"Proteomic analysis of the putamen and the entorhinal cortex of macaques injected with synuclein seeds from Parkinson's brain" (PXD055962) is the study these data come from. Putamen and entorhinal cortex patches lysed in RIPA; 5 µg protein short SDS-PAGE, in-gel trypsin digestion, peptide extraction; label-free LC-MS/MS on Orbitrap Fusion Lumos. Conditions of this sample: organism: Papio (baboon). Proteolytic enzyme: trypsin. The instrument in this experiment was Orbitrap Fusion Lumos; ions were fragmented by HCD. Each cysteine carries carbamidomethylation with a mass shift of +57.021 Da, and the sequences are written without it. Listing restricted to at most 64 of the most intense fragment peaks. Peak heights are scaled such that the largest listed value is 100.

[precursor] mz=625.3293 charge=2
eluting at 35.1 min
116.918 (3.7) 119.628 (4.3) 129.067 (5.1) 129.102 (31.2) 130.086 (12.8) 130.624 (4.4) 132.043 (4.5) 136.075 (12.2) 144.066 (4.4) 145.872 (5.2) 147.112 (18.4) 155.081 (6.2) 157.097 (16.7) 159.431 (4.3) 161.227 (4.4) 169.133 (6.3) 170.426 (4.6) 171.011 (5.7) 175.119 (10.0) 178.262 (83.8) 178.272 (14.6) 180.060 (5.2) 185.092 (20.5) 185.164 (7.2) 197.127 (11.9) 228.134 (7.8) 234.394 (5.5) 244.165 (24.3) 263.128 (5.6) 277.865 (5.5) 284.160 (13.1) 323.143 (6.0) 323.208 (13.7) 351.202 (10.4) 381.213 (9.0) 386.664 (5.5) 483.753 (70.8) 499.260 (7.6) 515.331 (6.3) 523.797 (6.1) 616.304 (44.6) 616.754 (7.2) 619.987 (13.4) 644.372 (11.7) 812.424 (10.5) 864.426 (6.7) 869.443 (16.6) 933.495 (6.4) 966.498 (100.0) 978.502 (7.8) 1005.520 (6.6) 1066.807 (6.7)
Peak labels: 966.498 (y10), 483.753 (y10(2+)), 616.304 (y6), 185.092 (b2), 157.097 (a2), 869.443 (y9), 284.160 (b3), 197.127 (int PV), 812.424 (y8), 351.202 (int PVPG), 175.119 (y1), 381.213 (b4), 169.133 (int PV-CO), 155.081 (int PG), 129.067 (int GA)
Putative peptide: SPVPGPVPGASER
Confidence: confident
Molecular formula: C54H88N16O18
Precursor error: -1.8 ppm
Bonds covered: 6 of 12
Neutral mass: 1248.644 Da
Order taken from the database: S1-P2, P6-V7, P8-E12